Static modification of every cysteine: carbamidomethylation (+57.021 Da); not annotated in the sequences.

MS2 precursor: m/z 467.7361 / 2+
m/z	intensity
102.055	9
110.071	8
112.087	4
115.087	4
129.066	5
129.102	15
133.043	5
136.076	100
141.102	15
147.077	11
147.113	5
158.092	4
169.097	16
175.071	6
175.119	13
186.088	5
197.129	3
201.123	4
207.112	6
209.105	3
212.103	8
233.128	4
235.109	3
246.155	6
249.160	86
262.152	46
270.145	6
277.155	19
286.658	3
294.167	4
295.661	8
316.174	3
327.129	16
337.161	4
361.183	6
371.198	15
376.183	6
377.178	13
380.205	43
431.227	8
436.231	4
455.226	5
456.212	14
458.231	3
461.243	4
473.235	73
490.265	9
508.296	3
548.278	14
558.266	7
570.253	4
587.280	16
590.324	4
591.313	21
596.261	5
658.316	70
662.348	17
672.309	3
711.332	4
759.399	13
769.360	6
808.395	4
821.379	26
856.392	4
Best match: LYANPNDK (prob. 99%)
Mods: none
Elemental formula: C41H63N11O14
Mass error: +2.2 ppm
Share of listed intensity explained: 55%
Cleavages seen: 6 of 7
Species: Burkholderia thailandensis
Precursor neutral mass: 933.458 Da
Peak identities:
- 147.113: y(1)
- 376.183: y(3)
- 473.235: y(4)
- 587.280: y(5)
- 658.316: y(6)
- 821.379: y(7)
- 277.155: b(2)
- 129.102: y(1)-H2O
- 455.226: y(4)-H2O
- 456.212: y(4)-NH3
- 570.253: y(5)-NH3
- 249.160: a(2)
- 158.092: AN-CO internal
- 186.088: AN internal
- 207.112: YA-CO internal
- 212.103: NP internal
- 235.109: YA internal
- 327.129: PND internal
- 136.076: imm. Y

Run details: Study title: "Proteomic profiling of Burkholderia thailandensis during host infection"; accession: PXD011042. The study's record names Homo sapiens and Burkholderia thailandensis. Sample conditions: extract: total lysate (input); fraction: gel band 10. Protein cleavage by trypsin. MS used: Q Exactive.